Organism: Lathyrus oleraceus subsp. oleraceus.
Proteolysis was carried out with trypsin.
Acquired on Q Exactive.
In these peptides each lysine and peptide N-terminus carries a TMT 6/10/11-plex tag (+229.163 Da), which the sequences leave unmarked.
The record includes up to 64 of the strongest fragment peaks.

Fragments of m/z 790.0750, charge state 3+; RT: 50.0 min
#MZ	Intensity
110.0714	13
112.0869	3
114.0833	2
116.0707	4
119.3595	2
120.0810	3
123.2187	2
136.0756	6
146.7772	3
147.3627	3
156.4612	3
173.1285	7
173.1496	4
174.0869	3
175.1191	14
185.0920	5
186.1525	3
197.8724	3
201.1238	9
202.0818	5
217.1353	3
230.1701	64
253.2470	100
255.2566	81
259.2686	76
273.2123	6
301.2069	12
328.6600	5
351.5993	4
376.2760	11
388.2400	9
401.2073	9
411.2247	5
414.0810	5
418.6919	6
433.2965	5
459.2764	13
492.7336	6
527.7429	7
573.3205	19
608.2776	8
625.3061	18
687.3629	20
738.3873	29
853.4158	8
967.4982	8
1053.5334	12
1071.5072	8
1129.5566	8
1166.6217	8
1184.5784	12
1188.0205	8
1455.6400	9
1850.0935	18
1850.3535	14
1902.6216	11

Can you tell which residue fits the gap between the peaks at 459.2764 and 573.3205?
The spacing of 114.0441 matches asparagine (N), whose residue mass is 114.0429.

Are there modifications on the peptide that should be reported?
No, nothing to report.

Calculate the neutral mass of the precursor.
Computed: 2367.203 Da. Method: (m/z − 1.00728) × 3.

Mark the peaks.
110.0714 is imm. H | 112.0869 is imm. R-NH3 | 175.1191 is y1+ | 230.1701 is intact tag | 273.2123 is a1+ | 301.2069 is b1+ | 388.2400 is b2+ | 459.2764 is b3+ | 573.3205 is b4+ | 608.2776 is y5-NH3+ | 625.3061 is y5+ | 687.3629 is b5+ | 738.3873 is y6+ | 853.4158 is y7+ | 1053.5334 is y9+ | 1071.5072 is b9-H2O+ | 1166.6217 is y10+ | 1184.5784 is b10-H2O+

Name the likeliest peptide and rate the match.
ASANNNSNSLLSLDLPSHER - very high

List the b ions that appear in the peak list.
b1, b2, b3, b4 and b5.

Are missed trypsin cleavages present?
None present.